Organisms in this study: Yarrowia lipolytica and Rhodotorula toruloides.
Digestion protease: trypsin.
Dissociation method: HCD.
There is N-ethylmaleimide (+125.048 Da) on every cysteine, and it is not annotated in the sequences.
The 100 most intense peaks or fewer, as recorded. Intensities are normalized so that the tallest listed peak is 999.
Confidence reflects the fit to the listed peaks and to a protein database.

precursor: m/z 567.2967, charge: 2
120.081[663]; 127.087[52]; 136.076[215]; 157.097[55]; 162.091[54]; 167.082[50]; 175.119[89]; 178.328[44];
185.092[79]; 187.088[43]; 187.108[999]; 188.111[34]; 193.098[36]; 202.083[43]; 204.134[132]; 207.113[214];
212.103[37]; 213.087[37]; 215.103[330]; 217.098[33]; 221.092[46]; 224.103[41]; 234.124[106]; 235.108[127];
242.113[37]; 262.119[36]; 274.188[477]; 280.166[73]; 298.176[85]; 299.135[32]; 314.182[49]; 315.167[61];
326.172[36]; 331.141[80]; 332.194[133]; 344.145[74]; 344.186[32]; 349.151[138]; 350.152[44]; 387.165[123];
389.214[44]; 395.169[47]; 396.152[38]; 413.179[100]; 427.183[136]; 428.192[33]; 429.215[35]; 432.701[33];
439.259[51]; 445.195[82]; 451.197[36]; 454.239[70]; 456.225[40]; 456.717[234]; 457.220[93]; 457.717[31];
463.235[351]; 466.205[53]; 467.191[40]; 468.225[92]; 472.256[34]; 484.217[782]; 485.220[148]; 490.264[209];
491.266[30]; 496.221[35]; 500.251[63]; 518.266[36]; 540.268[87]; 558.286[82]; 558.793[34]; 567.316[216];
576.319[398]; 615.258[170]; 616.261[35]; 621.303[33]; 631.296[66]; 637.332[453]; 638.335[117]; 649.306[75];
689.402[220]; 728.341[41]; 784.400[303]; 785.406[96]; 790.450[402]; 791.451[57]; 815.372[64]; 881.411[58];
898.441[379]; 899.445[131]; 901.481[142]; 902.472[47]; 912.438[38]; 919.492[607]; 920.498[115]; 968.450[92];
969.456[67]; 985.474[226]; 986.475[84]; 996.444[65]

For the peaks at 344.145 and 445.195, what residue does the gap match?
For a gap of 101.050, the match is threonine (T), with residue mass 101.048.

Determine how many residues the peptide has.
Length: 10 residues.

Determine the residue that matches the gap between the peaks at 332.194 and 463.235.
A residue mass of 131.040, that of methionine (M), matches the observed gap of 131.041.

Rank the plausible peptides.
DVETLLMQGK
Estimated confidence: 0.99

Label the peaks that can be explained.
187.11 (a2) | 188.11 (a2 13C) | 204.13 (y2) | 215.10 (b2) | 314.18 (y3-H2O) | 315.17 (y3-NH3) | 332.19 (y3) | 344.15 (b3) | 427.18 (b4-H2O) | 445.20 (b4) | 463.24 (y4) | 540.27 (b5-H2O) | 576.32 (y5) | 689.40 (y6) | 790.45 (y7) | 791.45 (y7 13C) | 901.48 (y8-H2O) | 902.47 (y8-NH3) | 919.49 (y8) | 920.50 (y8 13C)
Probably mixed in: FSNFFTDVR (2+, m/z 566.77): 175.12 (y1) | 235.11 (b2) | 274.19 (y2) | 349.15 (b3) | 389.21 (y3) | 490.26 (y4) | 496.22 (b4) | 637.33 (y5) | 784.40 (y6) | 898.44 (y7) | 985.47 (y8)